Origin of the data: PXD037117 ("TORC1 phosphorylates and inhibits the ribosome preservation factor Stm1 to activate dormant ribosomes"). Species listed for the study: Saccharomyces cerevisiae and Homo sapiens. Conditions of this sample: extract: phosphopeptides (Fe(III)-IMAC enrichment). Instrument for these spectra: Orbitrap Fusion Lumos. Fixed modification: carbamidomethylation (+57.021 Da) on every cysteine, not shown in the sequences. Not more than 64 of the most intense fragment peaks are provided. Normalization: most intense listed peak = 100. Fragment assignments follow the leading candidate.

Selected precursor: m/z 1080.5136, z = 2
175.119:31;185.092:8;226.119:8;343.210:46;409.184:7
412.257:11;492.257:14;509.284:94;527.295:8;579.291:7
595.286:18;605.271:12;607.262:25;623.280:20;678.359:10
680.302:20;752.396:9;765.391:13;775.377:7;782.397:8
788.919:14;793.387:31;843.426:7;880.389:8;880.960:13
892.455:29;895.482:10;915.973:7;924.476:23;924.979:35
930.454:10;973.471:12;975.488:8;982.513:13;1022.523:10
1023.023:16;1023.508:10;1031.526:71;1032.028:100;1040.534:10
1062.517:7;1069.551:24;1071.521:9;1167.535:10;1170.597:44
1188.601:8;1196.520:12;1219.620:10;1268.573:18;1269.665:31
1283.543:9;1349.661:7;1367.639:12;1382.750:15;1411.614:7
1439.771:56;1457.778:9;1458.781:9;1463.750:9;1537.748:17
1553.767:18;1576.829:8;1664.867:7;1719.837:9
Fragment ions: 175.119 [y1] | 343.210 [y3] | 607.262 [y5] | 1268.573 [y11] | 1367.639 [y12] | 1537.748 [y14] | 973.471 [y18^2+] | 623.280 [b6] | 680.302 [b7] | 793.387 [b8] | 892.455 [b9] | 1553.767 [b15] | 509.284 [y5-H3PO4] | 782.397 [y7-H3PO4] | 895.482 [y8-H3PO4] | 982.513 [y9-H3PO4] | 1069.551 [y10-H3PO4] | 1170.597 [y11-H3PO4] | 1269.665 [y12-H3PO4] | 1382.750 [y13-H3PO4] | 1439.771 [y14-H3PO4] | 1576.829 [y15-H3PO4] | 788.919 [y15-H3PO4^2+] | 880.960 [y17-H3PO4^2+] | 924.476 [y18-H3PO4^2+] | 605.271 [b6-H2O] | 775.377 [b8-H2O] | 975.488 [b10-H2O] | 1062.517 [b11-H2O] | 1719.837 [b17-H3PO4] | 595.286 [a6] | 765.391 [a8] | 1031.526 [parent-H3PO4^2+] | 185.092 [int. SP] | 409.184 [int. SPSH] | 492.257 [int. PSHGL] | 924.979 [y18-H3PO4^2+ 13C] | 1032.028 [parent-H3PO4^2+ 13C]
Shortlist:
* VDSPSHGLVTSSLCIPS(+79.97)PAR 99%
Mods: phosphorylation on S17 | Monoisotopic mass: 2159.0082 Da | Intensity explained: 80%